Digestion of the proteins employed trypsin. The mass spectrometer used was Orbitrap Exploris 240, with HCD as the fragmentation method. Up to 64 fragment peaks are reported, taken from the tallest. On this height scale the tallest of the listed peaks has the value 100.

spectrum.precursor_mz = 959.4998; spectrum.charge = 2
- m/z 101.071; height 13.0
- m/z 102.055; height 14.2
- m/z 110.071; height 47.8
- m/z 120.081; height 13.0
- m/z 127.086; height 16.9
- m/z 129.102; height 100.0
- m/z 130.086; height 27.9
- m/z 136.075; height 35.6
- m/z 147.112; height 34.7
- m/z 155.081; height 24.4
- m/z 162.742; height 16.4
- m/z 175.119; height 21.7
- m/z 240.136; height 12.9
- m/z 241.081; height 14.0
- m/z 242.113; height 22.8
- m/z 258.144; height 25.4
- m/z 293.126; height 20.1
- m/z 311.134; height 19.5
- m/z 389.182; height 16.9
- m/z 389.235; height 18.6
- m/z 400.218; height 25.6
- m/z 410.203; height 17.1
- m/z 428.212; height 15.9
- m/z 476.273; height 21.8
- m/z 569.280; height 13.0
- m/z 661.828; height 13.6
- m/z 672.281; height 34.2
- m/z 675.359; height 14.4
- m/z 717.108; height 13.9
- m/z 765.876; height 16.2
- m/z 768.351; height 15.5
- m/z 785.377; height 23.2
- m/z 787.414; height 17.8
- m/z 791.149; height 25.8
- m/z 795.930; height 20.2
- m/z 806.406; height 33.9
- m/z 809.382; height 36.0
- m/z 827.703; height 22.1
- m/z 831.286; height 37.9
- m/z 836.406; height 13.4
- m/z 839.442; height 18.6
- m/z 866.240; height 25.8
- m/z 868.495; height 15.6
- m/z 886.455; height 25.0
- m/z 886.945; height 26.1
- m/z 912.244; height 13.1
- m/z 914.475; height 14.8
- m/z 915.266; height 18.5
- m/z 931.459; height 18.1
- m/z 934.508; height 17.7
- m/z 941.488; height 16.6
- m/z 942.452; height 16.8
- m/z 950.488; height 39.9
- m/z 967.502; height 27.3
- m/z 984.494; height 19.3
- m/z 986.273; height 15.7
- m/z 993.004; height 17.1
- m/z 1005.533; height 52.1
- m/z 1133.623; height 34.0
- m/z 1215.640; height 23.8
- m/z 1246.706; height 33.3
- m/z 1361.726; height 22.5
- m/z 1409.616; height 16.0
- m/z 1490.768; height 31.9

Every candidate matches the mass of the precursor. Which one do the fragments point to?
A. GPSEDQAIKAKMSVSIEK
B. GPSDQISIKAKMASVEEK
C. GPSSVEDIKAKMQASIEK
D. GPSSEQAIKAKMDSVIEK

The answer is C.

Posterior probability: 99%
Peaks accounted for:
147.11 y1
389.24 y3
476.27 y4
675.36 y6
806.41 y7
934.51 y8
1005.53 y9
1133.62 y10
1246.71 y11
1361.73 y12
1490.77 y13
155.08 b2
242.11 b3
428.21 b5
672.28 b7
785.38 b8
984.49 b10
886.46 b17++
129.10 y1-H2O
130.09 y1-NH3
258.14 y2-H2O
311.13 b4-H2O
410.20 b5-H2O
127.09 a2
400.22 a5
950.49 prec-H2O++
101.07 imm. Q
102.06 imm. E